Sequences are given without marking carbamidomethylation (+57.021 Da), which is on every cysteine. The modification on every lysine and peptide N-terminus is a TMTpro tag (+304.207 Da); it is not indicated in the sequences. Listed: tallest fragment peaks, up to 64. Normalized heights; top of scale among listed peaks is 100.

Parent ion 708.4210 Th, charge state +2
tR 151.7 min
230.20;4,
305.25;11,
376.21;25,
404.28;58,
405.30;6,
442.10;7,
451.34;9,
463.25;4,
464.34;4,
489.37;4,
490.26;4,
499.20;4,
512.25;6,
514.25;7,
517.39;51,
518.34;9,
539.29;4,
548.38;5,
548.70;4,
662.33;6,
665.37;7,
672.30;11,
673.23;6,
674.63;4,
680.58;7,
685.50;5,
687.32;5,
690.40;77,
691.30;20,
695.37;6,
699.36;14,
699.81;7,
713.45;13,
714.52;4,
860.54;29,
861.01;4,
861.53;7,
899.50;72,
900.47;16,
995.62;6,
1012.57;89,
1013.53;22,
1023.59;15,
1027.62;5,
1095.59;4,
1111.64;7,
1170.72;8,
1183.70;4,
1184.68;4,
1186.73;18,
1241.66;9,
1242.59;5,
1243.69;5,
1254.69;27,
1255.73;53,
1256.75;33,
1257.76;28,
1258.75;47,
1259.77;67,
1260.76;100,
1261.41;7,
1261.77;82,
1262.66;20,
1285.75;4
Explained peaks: 376.21 = y3-NH3 or a1 | 404.28 = b1 | 405.30 = b1 iso1 | 489.37 = a2 | 517.39 = b2 | 518.34 = b2 iso1 | 539.29 = y4-NH3 | 685.50 = a4 | 699.36 = precursor-H2O++ | 713.45 = b4 | 714.52 = b4 iso1 | 860.54 = b5 | 899.50 = y7 | 900.47 = y7 iso1 | 1012.57 = y8 | 1013.53 = y8 iso1 | 1023.59 = b6 | 1170.72 = b7 | 1241.66 = b8 | 1242.59 = b8 iso1
Candidate peptides:
- VLPVFYFAR, probability 0.99
Formula: C65[13C]7H107N13[15N]2O14 | Share of listed intensity explained: 38% | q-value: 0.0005 | Protein: Ubiquitin carboxyl-terminal hydrolase 19 (USP19, O94966) | Position in protein: 682-690 | Organism: Homo sapiens | Observed mass: 1414.827 Da | Order not fixed by the main ion series: P3-V4

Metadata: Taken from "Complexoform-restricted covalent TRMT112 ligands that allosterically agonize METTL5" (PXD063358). The sample under study is from Homo sapiens. Sample details: strain: Ramos; material: cells; extract: streptavidin enrichment of probe-labelled proteins (protein-directed ABPP); method: TMT multiplex, MS3, Orbitrap; multiplexed conditions: DMSO or competitors FWG-1A, FWG-1B, FWG-2A, FWG-2B (50 µM, 3 h) followed by alkyne probes FWG-3A, FWG-3B, FWG-4A, FWG-4B (10 µM, 1 h); fraction: 03. The digest was prepared with trypsin. The data were collected using CID fragmentation. Fragments were measured at unit resolution, so match them within 0.5 m/z.